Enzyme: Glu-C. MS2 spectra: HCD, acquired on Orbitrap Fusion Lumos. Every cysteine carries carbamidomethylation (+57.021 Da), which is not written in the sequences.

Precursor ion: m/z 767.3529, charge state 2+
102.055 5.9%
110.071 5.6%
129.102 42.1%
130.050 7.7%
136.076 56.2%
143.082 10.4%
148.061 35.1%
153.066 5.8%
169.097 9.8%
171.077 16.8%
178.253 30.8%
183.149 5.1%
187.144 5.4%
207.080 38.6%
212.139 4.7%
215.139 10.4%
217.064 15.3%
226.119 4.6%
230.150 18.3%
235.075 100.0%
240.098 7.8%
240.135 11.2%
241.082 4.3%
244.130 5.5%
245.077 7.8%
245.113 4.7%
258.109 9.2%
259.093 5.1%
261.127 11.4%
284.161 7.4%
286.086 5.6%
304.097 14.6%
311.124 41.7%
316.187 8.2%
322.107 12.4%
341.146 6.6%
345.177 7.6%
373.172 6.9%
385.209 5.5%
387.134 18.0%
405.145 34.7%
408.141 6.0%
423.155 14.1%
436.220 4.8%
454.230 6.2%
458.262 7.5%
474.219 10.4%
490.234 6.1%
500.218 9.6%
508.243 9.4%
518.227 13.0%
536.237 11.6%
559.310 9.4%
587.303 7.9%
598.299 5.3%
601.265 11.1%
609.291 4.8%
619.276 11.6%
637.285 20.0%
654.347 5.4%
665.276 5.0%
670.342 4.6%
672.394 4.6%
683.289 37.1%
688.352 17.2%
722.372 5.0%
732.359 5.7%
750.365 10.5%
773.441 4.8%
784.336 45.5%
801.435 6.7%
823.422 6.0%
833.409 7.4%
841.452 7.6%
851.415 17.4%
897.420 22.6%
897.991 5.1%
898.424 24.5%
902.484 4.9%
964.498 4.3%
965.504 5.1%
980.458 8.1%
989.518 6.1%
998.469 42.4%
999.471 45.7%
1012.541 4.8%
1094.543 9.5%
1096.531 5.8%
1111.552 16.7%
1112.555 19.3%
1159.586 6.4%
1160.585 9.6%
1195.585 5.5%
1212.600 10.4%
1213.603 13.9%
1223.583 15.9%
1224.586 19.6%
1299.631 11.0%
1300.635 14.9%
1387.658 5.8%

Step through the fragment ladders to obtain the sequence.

Precursor m/z = 767.3529, charge = 2+, neutral mass = 1532.691 Da.

Reading the y ions from the C-terminus, with water plus a proton (19.018) as the start:
y1 148.061: +129.043 = E
y2 311.124: +163.063 = Y
y ion 683.289: +372.165 = tentatively W + W
y ion 784.336: +101.047 = T
y ion 897.420: +113.084 = L/I
y ion 998.469: +101.049 = T
y ion 1111.552: +113.083 = L/I
y ion 1212.600: +101.048 = T
y ion 1299.631: +87.031 = S
Gap between the last y ion and the whole peptide (MH+): 234.07 = a gap, perhaps M(+15.99) + S

b-ion ladder, read starting at the N-terminus, from a single proton (1.007):
b2 235.075: +234.068 = a gap, perhaps M(+15.99) + S
b3 322.107: +87.032 = S
b4 423.155: +101.048 = T
b5 536.237: +113.082 = L/I
b6 637.285: +101.048 = T
b7 750.365: +113.080 = L/I
b8 851.415: +101.050 = T
b10 1094.543: +243.128 = a gap, perhaps D + K, or R + S
b11 1223.583: +129.040 = E
MH+ less water exceeds the last b ion by 292.10, corresponding to a gap, perhaps E + Y

Together the steps give [234.068 Da]STLTLT[243.128 Da]EYE, with each open stretch written as its mass. Read L as L or I.

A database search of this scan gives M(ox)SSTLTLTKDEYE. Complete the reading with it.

234.068: M(ox)S, 234.067 by calculation
243.128: KD, 243.122 by calculation
Whole peptide: calculated 1532.692 Da, measured 1532.691.

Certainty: high
Matched peaks: 102.055 = Imm-E, 130.050 = y1-H2O, 136.076 = Imm-Y, 148.061 = y1, 171.077 = b2-CH4SO, 187.144 = internal TL-CO, 207.080 = a2, 212.139 = internal TK-H2O, 215.139 = internal TL, 217.064 = b2-H2O, 230.150 = internal TK, 235.075 = b2, 244.130 = internal KD, 245.077 = internal DE, 258.109 = b3-CH4SO, 304.097 = b3-H2O, 311.124 = y2, 316.187 = internal TLT, 322.107 = b3, 345.177 = internal TKD, 373.172 = internal KDE, 405.145 = b4-H2O, 408.141 = internal DEY, 423.155 = b4, 458.262 = internal LTKD, 474.219 = internal TKDE, 508.243 = a5, 518.227 = b5-H2O, 536.237 = b5, 609.291 = a6, 619.276 = b6-H2O, 637.285 = b6, 665.276 = y5-H2O, 683.289 = y5, 722.372 = a7, 732.359 = b7-H2O, 750.365 = b7, 784.336 = y6, 823.422 = a8, 833.409 = b8-H2O, 851.415 = b8, 897.420 = y7, 898.424 = y7 iso1, 980.458 = y8-H2O, 998.469 = y8, 999.471 = y8 iso1, 1094.543 = b10, 1111.552 = y9, 1112.555 = y9 iso1, 1159.586 = b11-CH4SO, 1195.585 = a11, 1212.600 = y10, 1213.603 = y10 iso1, 1223.583 = b11, 1224.586 = b11 iso1, 1299.631 = y11, 1300.635 = y11 iso1